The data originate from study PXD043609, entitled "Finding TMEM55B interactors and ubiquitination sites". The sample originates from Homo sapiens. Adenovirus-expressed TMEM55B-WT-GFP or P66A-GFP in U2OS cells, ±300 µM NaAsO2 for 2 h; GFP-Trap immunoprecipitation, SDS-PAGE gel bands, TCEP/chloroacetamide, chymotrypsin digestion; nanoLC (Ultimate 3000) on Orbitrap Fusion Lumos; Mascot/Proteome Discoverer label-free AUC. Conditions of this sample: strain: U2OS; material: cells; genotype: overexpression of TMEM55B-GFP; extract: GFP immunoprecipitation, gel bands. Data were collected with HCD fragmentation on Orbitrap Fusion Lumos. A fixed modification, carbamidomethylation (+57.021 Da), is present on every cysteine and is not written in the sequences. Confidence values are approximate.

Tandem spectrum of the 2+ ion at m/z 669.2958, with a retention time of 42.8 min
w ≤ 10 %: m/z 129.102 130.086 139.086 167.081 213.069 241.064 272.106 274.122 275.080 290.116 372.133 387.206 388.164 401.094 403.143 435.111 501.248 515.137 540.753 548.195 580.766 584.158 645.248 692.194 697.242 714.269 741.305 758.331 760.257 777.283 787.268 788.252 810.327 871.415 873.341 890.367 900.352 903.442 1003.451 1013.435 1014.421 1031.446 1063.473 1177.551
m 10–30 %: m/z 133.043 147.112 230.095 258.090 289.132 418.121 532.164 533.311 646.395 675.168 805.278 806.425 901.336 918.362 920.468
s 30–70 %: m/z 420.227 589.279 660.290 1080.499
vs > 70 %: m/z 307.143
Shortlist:
1. CPCNCLLICK (99%)
Mods: only the fixed ones | Chemical formula: C53H92N16O16S4 | Monoisotopic mass: 1336.5760 Da | Error: +0.8 ppm | Cleavages seen: 9 of 9 | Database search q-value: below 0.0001 | Precursor neutral mass: 1336.577 Da
Identified fragments: 129.10: y1-H2O; 130.09: y1-NH3; 133.04: a1; 147.11: y1; 230.10: a2; 258.09: b2; 274.12: int CL; 275.08: int CN; 289.13: y2-H2O; 290.12: y2-NH3; 307.14: y2; 372.13: int PCN; 387.21: int CLL; 388.16: int NCL; 418.12: b3; 420.23: y3; 435.11: int CNC; 501.25: int NCLL; 515.14: b4-NH3; 532.16: b4; 533.31: y4; 540.75: y8++; 548.20: int CNCL; 580.77: y9-NH3++; 589.28: y9++; 645.25: int PCNCL; 646.40: y5; 660.29: precursor-H2O++; 675.17: b5-NH3; 692.19: b5; 758.33: int PCNCLL; 777.28: a6; 787.27: b6-H2O; 788.25: b6-NH3; 805.28: b6; 806.43: y6; 890.37: a7; 900.35: b7-H2O; 901.34: b7-NH3; 903.44: y7-NH3; 918.36: b7; 920.47: y7; 1003.45: a8; 1013.44: b8-H2O; 1014.42: b8-NH3; 1031.45: b8; 1063.47: y8-NH3; 1080.50: y8; 1177.55: y9